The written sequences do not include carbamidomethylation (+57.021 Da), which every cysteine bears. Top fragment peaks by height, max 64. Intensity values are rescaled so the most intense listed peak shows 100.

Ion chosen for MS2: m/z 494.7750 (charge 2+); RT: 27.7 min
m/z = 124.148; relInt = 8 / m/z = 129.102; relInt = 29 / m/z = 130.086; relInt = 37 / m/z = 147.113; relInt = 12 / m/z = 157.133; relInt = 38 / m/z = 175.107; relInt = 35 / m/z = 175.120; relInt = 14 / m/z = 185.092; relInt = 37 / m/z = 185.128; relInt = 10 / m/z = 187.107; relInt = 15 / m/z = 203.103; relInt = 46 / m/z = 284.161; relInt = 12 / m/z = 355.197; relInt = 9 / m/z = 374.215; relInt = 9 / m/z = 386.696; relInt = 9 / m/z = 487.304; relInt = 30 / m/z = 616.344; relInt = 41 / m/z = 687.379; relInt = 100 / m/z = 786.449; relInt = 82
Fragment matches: 175.120: y1 +R | 374.215: y3 +AQ | 487.304: y4 +L | 616.344: y5 +E | 687.379: y6 +A | 786.449: y7 +V | 203.103: b2 +TT | 185.092: b2-H2O | 284.161: b3-H2O | 355.197: b4-H2O | 175.107: a2 | 157.133: int(LA-CO) | 185.128: int(LA)
Interpretation: TTVAELAQR
Estimated confidence: confident
PTMs: none; Mass error: +0.5 ppm; Intensity explained: 81%; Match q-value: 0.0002; Protein match: Plectin (PLEC, A0A8I3N0L9); Protein positions: 2756-2764; Species: Canis lupus; Measured neutral mass: 987.535 Da; Residues the ladder does not order: A7-Q8

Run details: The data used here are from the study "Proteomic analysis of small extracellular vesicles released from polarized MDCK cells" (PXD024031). Species of origin: Canis lupus familiaris. The sample: strain: MDCK; material: small extracellular vesicles (100,000 g pellet) from conditioned medium; medium: culture medium without fetal bovine serum. Digestion: trypsin. Instrument for these spectra: Q Exactive.